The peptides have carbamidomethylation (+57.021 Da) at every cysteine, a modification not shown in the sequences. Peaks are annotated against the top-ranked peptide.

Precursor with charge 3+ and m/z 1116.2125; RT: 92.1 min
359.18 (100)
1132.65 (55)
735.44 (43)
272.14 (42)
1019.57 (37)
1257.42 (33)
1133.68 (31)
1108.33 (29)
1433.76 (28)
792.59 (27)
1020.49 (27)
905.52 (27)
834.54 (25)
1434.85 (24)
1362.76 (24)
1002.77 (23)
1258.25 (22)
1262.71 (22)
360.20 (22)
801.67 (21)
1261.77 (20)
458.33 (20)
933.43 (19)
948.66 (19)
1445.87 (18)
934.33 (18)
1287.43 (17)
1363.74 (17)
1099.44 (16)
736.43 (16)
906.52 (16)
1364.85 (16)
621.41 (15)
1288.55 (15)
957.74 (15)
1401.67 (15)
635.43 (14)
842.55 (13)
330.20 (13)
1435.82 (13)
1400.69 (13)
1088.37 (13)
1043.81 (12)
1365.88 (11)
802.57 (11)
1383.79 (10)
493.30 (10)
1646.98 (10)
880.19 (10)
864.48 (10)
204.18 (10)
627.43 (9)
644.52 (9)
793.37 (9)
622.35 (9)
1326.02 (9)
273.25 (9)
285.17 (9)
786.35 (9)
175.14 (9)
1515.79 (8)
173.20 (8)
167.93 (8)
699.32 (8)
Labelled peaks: 173.20: a2; 175.14: y1; 272.14: y2; 330.20: b3; 359.18: y3; 360.20: y3 M+1; 458.33: y4; 493.30: b4; 621.41: y5; 644.52: b12++; 735.44: y6; 736.43: y6 M+1; 801.67: b15++; 834.54: y7; 864.48: y17-H2O++; 905.52: y8; 906.52: y8 M+1; 933.43: b8; 948.66: b19-H2O++; 957.74: b19++; 1019.57: y9; 1020.49: y9 M+1; 1108.33: b22++; 1132.65: y10; 1133.68: y10 M+1; 1257.42: b25++; 1261.77: y11; 1362.76: y12; 1400.69: b13; 1433.76: y13; 1434.85: y13 M+1; 1515.79: y14-NH3; 1646.98: y16
Proposed peptide: [+42.0106]-SAEYMTHAPLGSLNSVGGVATEINAVNYVSPR - 0.45
Observed mass: 3345.616 Da

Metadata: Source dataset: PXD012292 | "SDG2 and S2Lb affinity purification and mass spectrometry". In terms of species, the sample is from Arabidopsis thaliana. The peptides come from proteins digested with trypsin. The instrument was Orbitrap Fusion. Low-resolution MS/MS; allow 0.5 m/z on fragment masses.